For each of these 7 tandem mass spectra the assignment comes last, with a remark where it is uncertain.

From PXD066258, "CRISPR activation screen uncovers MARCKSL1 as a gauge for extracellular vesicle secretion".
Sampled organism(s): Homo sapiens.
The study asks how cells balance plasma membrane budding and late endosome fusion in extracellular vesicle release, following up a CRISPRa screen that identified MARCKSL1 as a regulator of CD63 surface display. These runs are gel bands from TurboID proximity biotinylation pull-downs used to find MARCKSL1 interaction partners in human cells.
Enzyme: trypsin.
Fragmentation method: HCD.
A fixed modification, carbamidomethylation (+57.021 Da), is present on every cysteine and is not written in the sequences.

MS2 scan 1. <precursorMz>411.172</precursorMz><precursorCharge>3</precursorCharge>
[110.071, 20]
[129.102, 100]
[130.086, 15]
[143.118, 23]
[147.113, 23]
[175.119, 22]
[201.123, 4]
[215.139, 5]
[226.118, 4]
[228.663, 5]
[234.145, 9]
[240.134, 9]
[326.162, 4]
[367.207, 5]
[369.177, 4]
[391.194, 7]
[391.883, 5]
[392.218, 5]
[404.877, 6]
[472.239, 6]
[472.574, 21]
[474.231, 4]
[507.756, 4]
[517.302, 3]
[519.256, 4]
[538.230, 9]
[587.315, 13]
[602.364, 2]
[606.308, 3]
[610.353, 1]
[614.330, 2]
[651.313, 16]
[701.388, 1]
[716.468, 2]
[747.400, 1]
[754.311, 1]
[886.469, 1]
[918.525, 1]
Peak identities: no assignments
Match: no reliable match

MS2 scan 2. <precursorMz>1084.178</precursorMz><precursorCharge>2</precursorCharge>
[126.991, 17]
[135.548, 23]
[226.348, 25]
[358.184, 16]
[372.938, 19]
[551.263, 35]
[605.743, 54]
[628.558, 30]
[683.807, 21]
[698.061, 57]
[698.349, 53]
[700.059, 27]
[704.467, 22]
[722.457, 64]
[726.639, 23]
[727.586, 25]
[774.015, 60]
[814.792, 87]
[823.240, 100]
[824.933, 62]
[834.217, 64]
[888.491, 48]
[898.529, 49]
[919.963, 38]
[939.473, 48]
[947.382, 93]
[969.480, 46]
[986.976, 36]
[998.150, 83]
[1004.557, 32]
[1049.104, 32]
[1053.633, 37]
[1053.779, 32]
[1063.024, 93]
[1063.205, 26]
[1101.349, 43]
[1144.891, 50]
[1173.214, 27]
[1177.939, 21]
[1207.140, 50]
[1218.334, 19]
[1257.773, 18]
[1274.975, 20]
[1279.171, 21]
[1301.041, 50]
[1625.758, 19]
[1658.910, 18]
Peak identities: no assignments
Match: no reliable match

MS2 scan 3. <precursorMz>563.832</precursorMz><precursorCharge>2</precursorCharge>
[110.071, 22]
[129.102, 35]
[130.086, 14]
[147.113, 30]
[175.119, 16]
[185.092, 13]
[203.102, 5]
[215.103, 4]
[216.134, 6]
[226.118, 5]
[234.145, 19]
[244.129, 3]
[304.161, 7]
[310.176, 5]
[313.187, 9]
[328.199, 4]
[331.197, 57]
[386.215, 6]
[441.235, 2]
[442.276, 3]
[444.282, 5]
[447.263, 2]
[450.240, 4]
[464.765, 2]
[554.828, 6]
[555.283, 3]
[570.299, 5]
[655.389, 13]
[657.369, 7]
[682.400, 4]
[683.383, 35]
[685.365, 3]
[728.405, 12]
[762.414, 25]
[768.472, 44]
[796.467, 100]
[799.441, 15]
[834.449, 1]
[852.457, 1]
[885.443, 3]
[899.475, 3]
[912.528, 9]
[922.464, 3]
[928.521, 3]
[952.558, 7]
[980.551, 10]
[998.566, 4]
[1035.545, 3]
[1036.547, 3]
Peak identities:
* 147.113 = y1
* 234.145 = y2
* 331.197 = y3
* 444.282 = y4
* 683.383 = b7
* 796.467 = b8
* 447.263 = b9(2+)
* 980.551 = b10
* 129.102 = y1-18
* 130.086 = y1-17
* 216.134 = y2-18
* 313.187 = y3-18
* 655.389 = a7
* 768.472 = a8
* 952.558 = a10
* 554.828 = prec-18(2+)
* 185.092 = internal-PS
Match: GGPTRLTLPSK [probable, 85%]
Modified residues: none
Calculated mass: 1125.6506 Da
Protein's organism: Homo sapiens

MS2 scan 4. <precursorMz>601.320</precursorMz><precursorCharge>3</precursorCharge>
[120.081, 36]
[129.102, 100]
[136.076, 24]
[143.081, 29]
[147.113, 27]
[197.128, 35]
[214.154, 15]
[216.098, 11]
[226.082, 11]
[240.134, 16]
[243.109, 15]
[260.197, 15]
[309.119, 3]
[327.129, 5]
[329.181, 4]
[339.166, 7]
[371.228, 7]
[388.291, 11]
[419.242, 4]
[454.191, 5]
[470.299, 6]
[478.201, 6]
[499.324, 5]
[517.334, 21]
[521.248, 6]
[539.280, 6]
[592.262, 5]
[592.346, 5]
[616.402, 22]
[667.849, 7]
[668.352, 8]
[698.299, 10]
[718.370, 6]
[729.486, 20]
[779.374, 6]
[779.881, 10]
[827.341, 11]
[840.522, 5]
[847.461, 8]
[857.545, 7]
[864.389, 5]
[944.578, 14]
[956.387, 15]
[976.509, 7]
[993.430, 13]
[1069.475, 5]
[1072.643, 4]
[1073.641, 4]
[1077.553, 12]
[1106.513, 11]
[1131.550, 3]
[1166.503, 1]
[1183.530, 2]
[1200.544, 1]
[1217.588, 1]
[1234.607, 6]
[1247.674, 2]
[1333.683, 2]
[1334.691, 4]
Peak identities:
* 419.242 = y3
* 864.389 = y7
* 993.430 = y8
* 1106.513 = y9
* 1234.607 = y10
* 1333.683 = y11
* 1217.588 = y10-17
* 779.881 = y13-17(2+)
Match: LIQNVKIENESDMIR [probable, 90%]
Modified residues: none
Calculated mass: 1800.9404 Da
Protein's organism: Homo sapiens
Likely co-fragmented peptide: DEEINQQSQLVEKLK, 3+, precursor 600.98. Ions: y1 147.113, y2 260.197, y3 388.291, y4 517.334, y5 616.402, y6 729.486, y7 857.545, y8 944.578

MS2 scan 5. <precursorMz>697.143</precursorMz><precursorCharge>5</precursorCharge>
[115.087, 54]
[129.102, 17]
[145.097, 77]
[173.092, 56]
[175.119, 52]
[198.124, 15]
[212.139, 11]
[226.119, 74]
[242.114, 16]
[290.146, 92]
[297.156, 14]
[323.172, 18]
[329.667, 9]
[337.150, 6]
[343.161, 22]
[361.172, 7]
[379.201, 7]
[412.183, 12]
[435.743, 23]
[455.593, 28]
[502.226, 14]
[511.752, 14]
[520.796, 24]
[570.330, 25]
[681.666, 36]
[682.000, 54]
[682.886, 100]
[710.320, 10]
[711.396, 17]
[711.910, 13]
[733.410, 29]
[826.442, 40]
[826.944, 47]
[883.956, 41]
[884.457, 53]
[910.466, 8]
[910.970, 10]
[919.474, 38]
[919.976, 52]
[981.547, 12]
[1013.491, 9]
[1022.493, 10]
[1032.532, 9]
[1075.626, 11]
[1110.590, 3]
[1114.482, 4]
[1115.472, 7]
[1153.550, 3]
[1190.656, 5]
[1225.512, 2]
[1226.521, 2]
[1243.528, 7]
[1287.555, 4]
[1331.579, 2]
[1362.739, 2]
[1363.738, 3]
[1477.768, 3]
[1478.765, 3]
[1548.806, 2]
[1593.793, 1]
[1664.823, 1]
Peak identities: no assignments
Match: no reliable match

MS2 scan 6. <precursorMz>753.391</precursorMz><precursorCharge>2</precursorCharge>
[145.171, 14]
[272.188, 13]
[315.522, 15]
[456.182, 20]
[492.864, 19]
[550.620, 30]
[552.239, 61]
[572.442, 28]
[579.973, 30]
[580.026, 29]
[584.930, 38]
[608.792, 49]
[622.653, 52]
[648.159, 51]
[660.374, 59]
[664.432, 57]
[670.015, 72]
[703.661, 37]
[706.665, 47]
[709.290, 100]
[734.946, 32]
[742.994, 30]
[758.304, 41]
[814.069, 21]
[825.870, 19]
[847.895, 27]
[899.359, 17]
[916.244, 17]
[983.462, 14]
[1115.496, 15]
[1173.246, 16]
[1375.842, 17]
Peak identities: no assignments
Match: unknown

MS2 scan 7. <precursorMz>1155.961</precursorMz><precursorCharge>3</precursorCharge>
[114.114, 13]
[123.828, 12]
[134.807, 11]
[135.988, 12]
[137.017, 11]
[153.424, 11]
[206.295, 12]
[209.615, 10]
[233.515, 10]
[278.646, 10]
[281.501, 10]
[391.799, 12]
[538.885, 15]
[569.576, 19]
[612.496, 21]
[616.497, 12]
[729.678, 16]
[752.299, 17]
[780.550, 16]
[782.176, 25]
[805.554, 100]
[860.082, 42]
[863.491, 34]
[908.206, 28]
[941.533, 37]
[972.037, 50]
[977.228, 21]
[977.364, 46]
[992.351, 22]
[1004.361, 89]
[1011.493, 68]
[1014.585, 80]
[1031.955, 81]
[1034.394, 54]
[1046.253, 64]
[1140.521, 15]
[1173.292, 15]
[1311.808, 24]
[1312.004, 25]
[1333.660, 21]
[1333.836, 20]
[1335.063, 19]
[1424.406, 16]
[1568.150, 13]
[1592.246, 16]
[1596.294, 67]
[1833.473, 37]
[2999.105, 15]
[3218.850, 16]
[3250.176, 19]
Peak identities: no assignments
Match: no reliable match